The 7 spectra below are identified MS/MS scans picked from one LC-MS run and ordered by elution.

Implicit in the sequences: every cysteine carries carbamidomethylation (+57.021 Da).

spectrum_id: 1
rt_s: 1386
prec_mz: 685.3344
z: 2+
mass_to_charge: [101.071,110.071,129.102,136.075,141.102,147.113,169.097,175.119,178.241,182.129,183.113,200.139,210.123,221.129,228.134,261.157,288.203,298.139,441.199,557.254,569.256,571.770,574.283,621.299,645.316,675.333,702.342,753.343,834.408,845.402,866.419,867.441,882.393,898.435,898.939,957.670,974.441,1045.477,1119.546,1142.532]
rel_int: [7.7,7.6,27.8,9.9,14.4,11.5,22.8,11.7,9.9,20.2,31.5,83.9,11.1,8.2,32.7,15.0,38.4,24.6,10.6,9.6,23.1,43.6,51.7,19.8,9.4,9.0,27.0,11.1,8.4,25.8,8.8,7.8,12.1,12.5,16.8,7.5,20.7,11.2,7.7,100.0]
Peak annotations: 147.113: y1, 261.157: y2, 574.283: y5, 645.316: y6, 702.342: y7, 845.402: y8, 974.441: y9, 1045.477: y10, 1142.532: y11, 571.770: y11(2+), 621.299: y12(2+), 228.134: b2, 129.102: y1-H2O, 557.254: y5-NH3, 210.123: b2-H2O, 101.071: a1, 200.139: a2, 141.102: int PA-CO, 169.097: int PA, 298.139: int PAE, 441.199: int PAEE[Methyl], 569.256: int PAEE[Methyl]GA
Peptide call: QVPAEE[Methyl]GAPTDNK (90%)
Observed mass: 1368.654 Da
Order taken from the database: P9-D11

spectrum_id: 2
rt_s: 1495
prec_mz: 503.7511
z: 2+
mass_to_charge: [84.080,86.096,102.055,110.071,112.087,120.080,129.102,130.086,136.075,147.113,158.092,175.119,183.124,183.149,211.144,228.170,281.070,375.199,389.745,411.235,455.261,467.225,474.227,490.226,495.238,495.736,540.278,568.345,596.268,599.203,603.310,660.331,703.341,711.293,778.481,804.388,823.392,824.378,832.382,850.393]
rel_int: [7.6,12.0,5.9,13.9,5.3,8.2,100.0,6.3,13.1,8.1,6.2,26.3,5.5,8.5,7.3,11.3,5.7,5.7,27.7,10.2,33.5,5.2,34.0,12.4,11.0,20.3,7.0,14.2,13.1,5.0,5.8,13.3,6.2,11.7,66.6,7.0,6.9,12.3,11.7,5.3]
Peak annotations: 175.119: y1, 467.225: y3, 596.268: y4, 711.293: y5, 824.378: y6, 183.124: b1, 411.235: b3, 540.278: b4, 703.341: b5, 832.382: b6, 158.092: y1-NH3, 804.388: a6, 495.238: precursor-NH3(2+), 86.096: imm L/I, 102.055: imm E, 112.087: imm R-NH3, 136.075: imm Y
Peptide call: [Delta:H(2)C(2)]-RLDEYER (85%)
Observed mass: 1005.488 Da
Order taken from the database: none

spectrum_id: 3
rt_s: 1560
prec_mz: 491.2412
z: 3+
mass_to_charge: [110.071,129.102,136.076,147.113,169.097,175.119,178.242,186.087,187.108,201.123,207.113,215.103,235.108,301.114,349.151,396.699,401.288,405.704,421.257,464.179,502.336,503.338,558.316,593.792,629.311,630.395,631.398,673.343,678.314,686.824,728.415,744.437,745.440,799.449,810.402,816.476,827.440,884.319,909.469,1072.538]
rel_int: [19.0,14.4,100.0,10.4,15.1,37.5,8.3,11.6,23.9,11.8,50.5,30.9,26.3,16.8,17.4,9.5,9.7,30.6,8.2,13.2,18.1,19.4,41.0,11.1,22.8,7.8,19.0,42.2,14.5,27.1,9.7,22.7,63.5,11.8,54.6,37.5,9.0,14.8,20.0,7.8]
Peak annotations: 175.119: y1, 421.257: y3, 558.316: y4, 673.343: y5, 810.402: y6, 405.704: y6(2+), 909.469: y7, 1072.538: y8, 593.792: y9(2+), 629.311: y10(2+), 686.824: y11(2+), 215.103: b2, 678.314: y11-NH3(2+), 187.108: a2, 186.087: int AN, 301.114: int DAN, 349.151: int ANY, 464.179: int DANY, 110.071: imm H, 136.076: imm Y
Peptide call: VDANYVHN[Deamidated]HVFR (99%)
Observed mass: 1470.702 Da
Order taken from the database: V10-F11

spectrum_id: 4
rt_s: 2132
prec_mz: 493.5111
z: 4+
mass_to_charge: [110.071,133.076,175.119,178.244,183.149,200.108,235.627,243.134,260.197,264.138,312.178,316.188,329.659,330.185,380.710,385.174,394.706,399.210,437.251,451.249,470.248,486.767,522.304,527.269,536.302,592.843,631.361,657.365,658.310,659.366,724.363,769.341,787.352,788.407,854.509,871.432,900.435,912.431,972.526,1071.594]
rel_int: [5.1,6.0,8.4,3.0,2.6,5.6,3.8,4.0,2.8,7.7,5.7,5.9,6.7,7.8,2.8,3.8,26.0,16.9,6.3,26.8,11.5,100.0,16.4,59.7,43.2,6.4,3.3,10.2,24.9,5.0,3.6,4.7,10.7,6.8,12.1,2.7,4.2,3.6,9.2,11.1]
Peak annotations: 175.119: y1, 312.178: y2, 399.210: y3, 200.108: y3(2+), 470.248: y4, 235.627: y4(2+), 527.269: y5, 264.138: y5(2+), 658.310: y6, 329.659: y6(2+), 787.352: y7, 900.435: y8, 522.304: b4, 659.366: b5, 330.185: b5(2+), 788.407: b6, 394.706: b6(2+), 451.249: b7(2+), 972.526: b8, 486.767: b8(2+), 1071.594: b9, 536.302: b9(2+), 592.843: b10(2+), 657.365: b11(2+), 769.341: y7-H2O, 385.174: y7-H2O(2+), 243.134: int EI, 110.071: imm H
Peptide call: [Delta:H(2)C(2)]-LRPEHEIAVIEMGASHR (90%)
Observed mass: 1970.015 Da
Order taken from the database: L1-E4

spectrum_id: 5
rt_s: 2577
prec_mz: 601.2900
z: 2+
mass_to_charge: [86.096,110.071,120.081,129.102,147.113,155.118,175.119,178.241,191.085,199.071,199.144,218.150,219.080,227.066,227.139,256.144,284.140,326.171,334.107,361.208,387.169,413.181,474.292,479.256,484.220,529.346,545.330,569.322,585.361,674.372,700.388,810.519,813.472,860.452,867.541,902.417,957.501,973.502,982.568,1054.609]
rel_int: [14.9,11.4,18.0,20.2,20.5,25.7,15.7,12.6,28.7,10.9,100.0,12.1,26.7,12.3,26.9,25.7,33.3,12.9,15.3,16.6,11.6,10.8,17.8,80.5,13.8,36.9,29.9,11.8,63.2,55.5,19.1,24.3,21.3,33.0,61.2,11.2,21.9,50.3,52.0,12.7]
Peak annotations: 147.113: y1, 218.150: y2, 361.208: y3, 474.292: y4, 545.330: y5, 674.372: y6, 860.452: y7, 957.501: y8, 479.256: y8(2+), 129.102: y1-H2O, 227.066: b2-H2O, 387.169: int WEA, 413.181: int PWE, 484.220: int PWEA, 86.096: imm L/I
Peptide call: EDPWEAIE[Methyl]AK (90%)
Observed mass: 1200.565 Da
Order taken from the database: E1-D2

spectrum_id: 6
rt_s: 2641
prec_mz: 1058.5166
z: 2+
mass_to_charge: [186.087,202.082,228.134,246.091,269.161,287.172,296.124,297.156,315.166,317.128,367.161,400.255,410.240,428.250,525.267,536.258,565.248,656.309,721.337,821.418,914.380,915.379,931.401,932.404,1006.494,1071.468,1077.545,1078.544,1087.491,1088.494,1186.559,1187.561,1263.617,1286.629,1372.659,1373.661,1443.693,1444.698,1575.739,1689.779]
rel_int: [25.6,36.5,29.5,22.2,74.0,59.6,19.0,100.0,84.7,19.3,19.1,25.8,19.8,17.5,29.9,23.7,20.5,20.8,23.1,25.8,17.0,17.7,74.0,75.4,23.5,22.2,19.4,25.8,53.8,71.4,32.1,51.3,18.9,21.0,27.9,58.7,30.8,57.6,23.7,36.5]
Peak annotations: 296.124: y2, 367.161: y3, 931.401: y9, 1087.491: y11, 1186.559: y12, 1372.659: y14, 1443.693: y15, 202.082: b3, 315.166: b4, 428.250: b5, 914.380: y9-NH3, 297.156: b4-H2O, 410.240: b5-H2O, 525.267: b6-NH3, 656.309: b7-NH3, 287.172: a4, 400.255: a5, 186.087: int NA, 228.134: int IN, 246.091: int NM, 317.128: int NMA, 915.379: y9-NH3 iso1, 932.404: y9 iso1, 1088.494: y11 iso1
Peptide call: GGSIINMASVVGVHGNAGQANY (90%)
Observed mass: 2115.019 Da
Order taken from the database: G1-S3, N6-M7, S9-V10, G12-V13, H14-Q19, N21-Y22

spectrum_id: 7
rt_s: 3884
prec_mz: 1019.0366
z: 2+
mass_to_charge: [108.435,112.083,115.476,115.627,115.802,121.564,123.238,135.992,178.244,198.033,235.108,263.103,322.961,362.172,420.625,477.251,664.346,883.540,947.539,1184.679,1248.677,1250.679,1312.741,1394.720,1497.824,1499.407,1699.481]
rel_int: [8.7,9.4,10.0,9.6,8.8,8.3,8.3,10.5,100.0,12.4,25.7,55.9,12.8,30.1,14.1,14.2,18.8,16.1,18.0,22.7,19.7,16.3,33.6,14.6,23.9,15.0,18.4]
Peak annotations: 664.346: y6, 947.539: y9, 1248.677: y12, 263.103: b2, 362.172: b3, 883.540: y9-CH4SO, 1184.679: y12-CH4SO, 1312.741: y14-CH4SO, 1497.824: y16-CH4SO, 235.108: a2
Peptide call: DFVINAGAGMIVAIAGTIM[Oxidation]R picked at isotope +1 (90%)
Observed mass: 2036.059 Da (M+1 peak)
Order taken from the database: D1-F2, I4-A8, G9-I11, V12-I14, A15-R20

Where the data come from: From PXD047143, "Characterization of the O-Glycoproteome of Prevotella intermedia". organism=Prevotella intermedia ATCC 25611 = DSM 20706. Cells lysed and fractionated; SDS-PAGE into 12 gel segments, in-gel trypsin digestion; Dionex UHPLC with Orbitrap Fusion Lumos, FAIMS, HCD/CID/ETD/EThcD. Conditions of this sample: strain: ATCC 25611. Proteolytic enzyme: trypsin. Spectra were recorded on Orbitrap Fusion Lumos using HCD fragmentation.